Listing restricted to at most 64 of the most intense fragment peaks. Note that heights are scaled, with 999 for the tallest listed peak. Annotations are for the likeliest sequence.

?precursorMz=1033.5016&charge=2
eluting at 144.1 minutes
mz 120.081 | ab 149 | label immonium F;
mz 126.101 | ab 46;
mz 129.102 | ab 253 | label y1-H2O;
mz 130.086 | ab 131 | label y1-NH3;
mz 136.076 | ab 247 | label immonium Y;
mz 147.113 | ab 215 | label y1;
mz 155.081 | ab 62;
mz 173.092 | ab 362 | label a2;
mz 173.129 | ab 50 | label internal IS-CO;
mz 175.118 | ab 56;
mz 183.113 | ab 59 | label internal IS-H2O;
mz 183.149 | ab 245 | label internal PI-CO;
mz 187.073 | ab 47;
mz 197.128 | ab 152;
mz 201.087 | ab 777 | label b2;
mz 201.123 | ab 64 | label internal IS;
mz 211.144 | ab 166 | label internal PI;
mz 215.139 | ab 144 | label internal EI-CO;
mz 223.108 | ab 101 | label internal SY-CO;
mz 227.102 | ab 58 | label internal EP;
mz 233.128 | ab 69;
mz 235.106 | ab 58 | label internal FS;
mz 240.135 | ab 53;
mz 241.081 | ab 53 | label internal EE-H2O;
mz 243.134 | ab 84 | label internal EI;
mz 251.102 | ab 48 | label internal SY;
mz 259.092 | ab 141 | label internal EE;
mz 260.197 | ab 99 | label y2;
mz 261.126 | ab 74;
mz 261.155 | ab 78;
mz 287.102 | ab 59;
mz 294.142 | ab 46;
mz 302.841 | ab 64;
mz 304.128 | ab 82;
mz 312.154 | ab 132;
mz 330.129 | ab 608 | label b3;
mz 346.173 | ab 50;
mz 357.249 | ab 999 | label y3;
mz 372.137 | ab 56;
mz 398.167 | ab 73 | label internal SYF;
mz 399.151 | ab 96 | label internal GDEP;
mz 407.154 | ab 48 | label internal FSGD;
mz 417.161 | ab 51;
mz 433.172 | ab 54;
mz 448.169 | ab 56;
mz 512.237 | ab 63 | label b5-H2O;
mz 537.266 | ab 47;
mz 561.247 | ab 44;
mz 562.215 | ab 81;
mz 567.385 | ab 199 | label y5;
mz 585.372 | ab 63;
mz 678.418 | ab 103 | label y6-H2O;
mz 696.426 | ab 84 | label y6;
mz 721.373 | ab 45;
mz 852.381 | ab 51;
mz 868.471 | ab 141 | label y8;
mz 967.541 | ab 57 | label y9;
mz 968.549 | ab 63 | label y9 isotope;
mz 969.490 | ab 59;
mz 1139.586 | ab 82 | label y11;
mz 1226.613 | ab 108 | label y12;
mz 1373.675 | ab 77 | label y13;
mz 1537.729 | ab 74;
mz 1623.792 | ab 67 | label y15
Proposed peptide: AEEISYFSGDVGDEPIPLK
Assignment confidence: very high
PTMs: none; Theoretical neutral mass: 2064.9892 Da; Precursor mass error: -0.3 ppm; Bonds covered: 13 of 18; Source protein: DNA topoisomerase 4 subunit A (parC, B4F2J2); Taxon: Proteus mirabilis; Observed mass: 2064.989 Da; Stretches of unproven order: A1-E2, S5-Y6, G9-D10, G12-D13, P15-I16

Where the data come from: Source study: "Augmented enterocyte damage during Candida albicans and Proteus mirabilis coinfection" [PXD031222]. The study covers Candida albicans and Proteus mirabilis HI4320. Experimental condition: strain: HI4320; medium: KBM cell culture medium; treatment: none (unconditioned medium); time: 5 h. Enzymatic digestion was performed using trypsin. Spectrometer: Q Exactive HF.